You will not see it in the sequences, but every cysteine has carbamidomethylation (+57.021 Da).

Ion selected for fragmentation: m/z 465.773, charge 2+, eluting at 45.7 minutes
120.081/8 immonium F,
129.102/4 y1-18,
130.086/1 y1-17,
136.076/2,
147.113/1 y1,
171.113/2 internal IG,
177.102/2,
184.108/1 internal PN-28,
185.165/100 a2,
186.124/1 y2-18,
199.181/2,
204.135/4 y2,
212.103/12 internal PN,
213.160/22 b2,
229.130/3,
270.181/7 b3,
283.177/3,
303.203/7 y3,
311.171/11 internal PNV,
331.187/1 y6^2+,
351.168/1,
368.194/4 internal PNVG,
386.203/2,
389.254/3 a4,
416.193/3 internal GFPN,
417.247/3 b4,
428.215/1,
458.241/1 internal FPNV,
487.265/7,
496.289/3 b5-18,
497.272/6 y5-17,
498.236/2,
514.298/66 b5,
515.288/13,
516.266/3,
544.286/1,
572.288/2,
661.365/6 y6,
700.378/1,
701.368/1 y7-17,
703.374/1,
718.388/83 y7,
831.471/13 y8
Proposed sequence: VIGFPNVGK 0.99
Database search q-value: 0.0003 | From protein: Guanine nucleotide-binding protein-like 3 (GNL3, Q9BVP2) | Position in protein: 259-267 | Measured neutral mass: 929.531 Da | Termini: one end was not made by the enzyme

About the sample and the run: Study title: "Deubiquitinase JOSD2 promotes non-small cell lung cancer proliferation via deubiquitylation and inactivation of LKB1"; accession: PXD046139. The sample derives from Homo sapiens. Sample conditions: material: cell lysate affinity pull-down. Protein digestion was performed with trypsin. Peptides were fragmented with HCD and the spectra were recorded on Q Exactive Plus.